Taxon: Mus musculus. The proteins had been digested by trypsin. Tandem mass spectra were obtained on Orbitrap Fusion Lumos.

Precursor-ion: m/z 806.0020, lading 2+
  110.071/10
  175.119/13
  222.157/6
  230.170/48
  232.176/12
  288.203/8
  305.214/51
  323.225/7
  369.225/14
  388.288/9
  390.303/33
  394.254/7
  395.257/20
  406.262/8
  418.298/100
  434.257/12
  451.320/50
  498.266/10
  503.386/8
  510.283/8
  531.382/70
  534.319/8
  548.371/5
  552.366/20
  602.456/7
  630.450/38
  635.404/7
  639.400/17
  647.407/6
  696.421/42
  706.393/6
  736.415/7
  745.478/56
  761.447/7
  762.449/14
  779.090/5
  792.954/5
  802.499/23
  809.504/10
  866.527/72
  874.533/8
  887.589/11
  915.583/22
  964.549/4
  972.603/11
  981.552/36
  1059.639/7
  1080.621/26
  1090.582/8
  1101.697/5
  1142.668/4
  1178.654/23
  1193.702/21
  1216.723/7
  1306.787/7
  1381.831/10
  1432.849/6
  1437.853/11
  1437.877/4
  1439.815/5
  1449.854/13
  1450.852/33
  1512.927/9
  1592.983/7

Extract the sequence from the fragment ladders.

The precursor has m/z 806.0020 and charge 2+, which gives a neutral mass of 1609.989 Da.

Take water plus a proton (19.018) as the start and read the y series from the C-terminus:
y1 451.320: +432.302 = K(+304.21)
y2 552.366: +101.046 = T
y3 639.400: +87.034 = S
y4 696.421: +57.021 = G
y5 809.504: +113.083 = L/I
y6 866.527: +57.023 = G
y7 981.552: +115.025 = D
y8 1080.621: +99.069 = V
y9 1193.702: +113.081 = L/I
Remainder from the last y ion to MH+: 417.29 = L/I with the terminal +304.21

The b ladder begins at 1.007 (a proton) and is read from the N-terminus:
b1 418.298: +417.291 = L/I with the terminal +304.21
b2 531.382: +113.084 = L/I
b3 630.450: +99.068 = V
b4 745.478: +115.028 = D
b5 802.499: +57.021 = G
b6 915.583: +113.084 = L/I
b7 972.603: +57.020 = G
b8 1059.639: +87.036 = S
Last b -> MH+ - H2O (whole peptide): 533.35 = a gap that fits K(+304.21) + T (order open)

The sequence assigned to this spectrum is (+304.21)-LLVDGLGSTK(+304.21), and its computed mass is 1609.990 Da. The steps do not tell L from I, so the letters chosen there are not shown by the ladders.

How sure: 99%
Peaks accounted for:
451.320: y1
552.366: y2
639.400: y3
696.421: y4
809.504: y5
866.527: y6
981.552: y7
1080.621: y8
1193.702: y9
418.298: b1
531.382: b2
630.450: b3
745.478: b4
802.499: b5
915.583: b6
972.603: b7
1059.639: b8
1142.668: b9-H2O
390.303: a1
503.386: a2
602.456: a3
887.589: a6
305.214: intact tag